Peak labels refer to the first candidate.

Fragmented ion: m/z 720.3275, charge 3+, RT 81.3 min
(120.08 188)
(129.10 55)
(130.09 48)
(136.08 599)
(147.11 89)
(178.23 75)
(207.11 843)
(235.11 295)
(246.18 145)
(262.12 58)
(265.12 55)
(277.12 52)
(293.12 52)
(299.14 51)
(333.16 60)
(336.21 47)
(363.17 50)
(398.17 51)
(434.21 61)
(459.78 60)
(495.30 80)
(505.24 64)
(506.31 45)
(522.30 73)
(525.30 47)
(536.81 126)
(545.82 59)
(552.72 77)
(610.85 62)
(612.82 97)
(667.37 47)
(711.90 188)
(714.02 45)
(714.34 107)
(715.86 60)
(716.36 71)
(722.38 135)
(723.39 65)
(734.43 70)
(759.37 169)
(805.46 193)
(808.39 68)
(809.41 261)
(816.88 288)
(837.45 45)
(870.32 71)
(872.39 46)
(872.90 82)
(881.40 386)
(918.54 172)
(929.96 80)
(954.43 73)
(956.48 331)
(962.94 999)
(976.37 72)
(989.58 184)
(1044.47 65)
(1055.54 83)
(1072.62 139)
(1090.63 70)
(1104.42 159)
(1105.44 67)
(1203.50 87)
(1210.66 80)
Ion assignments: none made
Proposed peptide: unassigned
Precursor neutral mass: 2157.961 Da

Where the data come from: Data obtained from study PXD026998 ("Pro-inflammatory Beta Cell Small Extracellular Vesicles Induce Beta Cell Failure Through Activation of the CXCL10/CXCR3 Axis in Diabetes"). The material is from Mus musculus. Conditions of this sample: strain: MIN6; material: small extracellular vesicles from beta cells. Digestion was done with trypsin. Acquisition: HCD on Orbitrap Fusion Lumos.